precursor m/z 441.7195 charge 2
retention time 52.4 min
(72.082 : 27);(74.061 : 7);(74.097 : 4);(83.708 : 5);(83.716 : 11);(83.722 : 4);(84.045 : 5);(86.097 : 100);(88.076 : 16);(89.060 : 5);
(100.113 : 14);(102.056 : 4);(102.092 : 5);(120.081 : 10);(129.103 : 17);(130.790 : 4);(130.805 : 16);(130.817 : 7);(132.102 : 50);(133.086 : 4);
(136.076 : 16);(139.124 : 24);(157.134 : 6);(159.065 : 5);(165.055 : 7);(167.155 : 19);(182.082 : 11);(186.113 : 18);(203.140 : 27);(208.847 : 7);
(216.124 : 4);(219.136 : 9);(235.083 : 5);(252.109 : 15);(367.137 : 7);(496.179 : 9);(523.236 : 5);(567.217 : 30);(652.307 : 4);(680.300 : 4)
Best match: NHDEAIAL
Estimated probability: 99%
Formula: C37H59N11O14
Intensity explained: 48%
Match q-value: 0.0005
Protein match: Dynamin-binding protein (DNMBP, Q6XZF7)
Taxon: Homo sapiens
Measured neutral mass: 881.424 Da
Marked peaks: [(84.045, "E-H2O immonium"), (86.097, "L/I immonium"), (102.056, "E immonium"), (132.102, "y1"), (203.140, "y2"), (235.083, "b2-NH3"), (252.109, "b2"), (367.137, "b3"), (496.179, "b4"), (567.217, "b5"), (652.307, "a6"), (680.300, "b6")]

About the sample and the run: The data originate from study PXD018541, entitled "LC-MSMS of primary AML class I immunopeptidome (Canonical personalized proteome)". Material from Homo sapiens was analysed. Sample conditions: material: leukemic blasts; clinical group: acute myeloid leukemia; extract: MHC class I peptides. No protease was used to prepare these peptides. Tandem mass spectra were obtained on Q Exactive HF.